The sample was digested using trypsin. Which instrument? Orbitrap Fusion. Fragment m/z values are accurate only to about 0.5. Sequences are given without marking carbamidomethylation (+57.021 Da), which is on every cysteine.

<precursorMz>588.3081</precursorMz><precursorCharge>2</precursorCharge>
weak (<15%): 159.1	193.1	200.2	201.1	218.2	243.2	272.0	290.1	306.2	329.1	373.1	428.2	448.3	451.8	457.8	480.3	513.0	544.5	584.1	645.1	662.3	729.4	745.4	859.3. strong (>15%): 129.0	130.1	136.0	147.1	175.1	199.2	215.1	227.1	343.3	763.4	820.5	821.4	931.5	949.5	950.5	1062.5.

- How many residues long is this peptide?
  10 residues long.

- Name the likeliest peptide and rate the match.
  ILEGTNEIMR, 0.99

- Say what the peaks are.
  175.1 [y1] | 199.2 [a2] | 227.1 [b2] | 306.2 [y2] | 662.3 [y5] | 729.4 [a7] | 745.4 [y6-H2O] | 763.4 [y6] | 820.5 [y7] | 821.4 [y7 iso1] | 931.5 [y8-H2O] | 949.5 [y8] | 950.5 [y8 iso1] | 1062.5 [y9]